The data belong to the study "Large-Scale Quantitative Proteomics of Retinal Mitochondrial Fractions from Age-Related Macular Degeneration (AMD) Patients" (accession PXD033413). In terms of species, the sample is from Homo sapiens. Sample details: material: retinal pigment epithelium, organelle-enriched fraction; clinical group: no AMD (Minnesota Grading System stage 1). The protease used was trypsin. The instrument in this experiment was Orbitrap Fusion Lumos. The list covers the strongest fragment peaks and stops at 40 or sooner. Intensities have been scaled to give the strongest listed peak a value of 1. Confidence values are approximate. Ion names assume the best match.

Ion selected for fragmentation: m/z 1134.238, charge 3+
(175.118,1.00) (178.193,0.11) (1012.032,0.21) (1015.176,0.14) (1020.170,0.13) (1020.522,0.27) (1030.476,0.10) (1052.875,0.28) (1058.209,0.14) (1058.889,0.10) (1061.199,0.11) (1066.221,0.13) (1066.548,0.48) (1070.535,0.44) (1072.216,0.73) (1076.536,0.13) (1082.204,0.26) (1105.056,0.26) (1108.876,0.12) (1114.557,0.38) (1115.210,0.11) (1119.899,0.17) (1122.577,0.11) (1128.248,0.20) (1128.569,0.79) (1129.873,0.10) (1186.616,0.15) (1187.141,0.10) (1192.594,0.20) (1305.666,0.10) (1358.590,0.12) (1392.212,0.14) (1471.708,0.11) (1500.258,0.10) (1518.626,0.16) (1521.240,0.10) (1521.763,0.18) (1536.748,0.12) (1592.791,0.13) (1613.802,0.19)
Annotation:
mz,ion
175.12,y1 +R
1192.59,y9
1072.22,y27(3+)
1030.48,b9
1592.79,b14
1105.06,b20(2+)
1186.62,b21(2+) +Y
1613.80,b28(2+)
1128.25,prec-H2O(3+)
1128.57,prec-NH3(3+)
Possible sequences: {"ADFREPNAEVPRPIPHIGPDYIPTEEERR": 0.60, "anything else": 0.40}